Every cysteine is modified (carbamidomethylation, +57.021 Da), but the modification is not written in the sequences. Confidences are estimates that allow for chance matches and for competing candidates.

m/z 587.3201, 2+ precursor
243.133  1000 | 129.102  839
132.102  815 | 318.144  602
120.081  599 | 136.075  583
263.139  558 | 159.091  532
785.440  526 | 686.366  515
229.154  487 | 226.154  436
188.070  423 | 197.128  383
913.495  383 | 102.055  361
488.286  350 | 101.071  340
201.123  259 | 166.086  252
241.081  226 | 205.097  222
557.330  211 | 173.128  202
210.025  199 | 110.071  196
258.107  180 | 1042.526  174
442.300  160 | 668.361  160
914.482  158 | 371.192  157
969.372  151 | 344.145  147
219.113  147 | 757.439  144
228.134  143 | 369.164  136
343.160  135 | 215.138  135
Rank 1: KTLVDEVQEL, 99%
Precursor mass error: -2.7 ppm
Intensity explained: 37%
Backbone bonds with an ion: 6 of 9
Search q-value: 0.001
Organism: Homo sapiens
Residues whose order the peaks leave open: K1-V4
What each peak is:
243.133  1000 <y2-H2O> | 129.102  839 <unknown>
132.102  815 <y1> | 318.144  602 <unknown>
120.081  599 <unknown> | 136.075  583 <unknown>
263.139  558 <unknown> | 159.091  532 <unknown>
785.440  526 <b7> | 686.366  515 <b6>
229.154  487 <unknown> | 226.154  436 <unknown>
188.070  423 <unknown> | 197.128  383 <unknown>
913.495  383 <b8> | 102.055  361 <imm E>
488.286  350 <unknown> | 101.071  340 <imm Q>
201.123  259 <unknown> | 166.086  252 <unknown>
241.081  226 <unknown> | 205.097  222 <unknown>
557.330  211 <b5> | 173.128  202 <unknown>
210.025  199 <unknown> | 110.071  196 <unknown>
258.107  180 <unknown> | 1042.526  174 <b9>
442.300  160 <b4> | 668.361  160 <b6-H2O>
914.482  158 <unknown> | 371.192  157 <y3-H2O>
969.372  151 <unknown> | 344.145  147 <int. VDE>
219.113  147 <unknown> | 757.439  144 <a7>
228.134  143 <unknown> | 369.164  136 <unknown>
343.160  135 <unknown> | 215.138  135 <unknown>

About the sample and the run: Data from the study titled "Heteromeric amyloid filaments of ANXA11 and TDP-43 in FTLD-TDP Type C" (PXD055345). The sample derives from Homo sapiens. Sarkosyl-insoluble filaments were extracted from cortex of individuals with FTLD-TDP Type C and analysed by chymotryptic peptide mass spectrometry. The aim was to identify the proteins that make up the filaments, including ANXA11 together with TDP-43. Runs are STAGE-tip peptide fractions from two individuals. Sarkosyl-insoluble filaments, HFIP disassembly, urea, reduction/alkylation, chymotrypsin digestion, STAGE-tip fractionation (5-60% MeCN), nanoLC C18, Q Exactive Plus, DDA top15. The sample: material: prefrontal cortex, sarkosyl-insoluble filament extract; clinical group: FTLD-TDP type C; extract: sarkosyl-insoluble, chymotrypsin digest; fraction: 1. The peptides result from digestion with chymotrypsin. Acquired on Q Exactive Plus with HCD.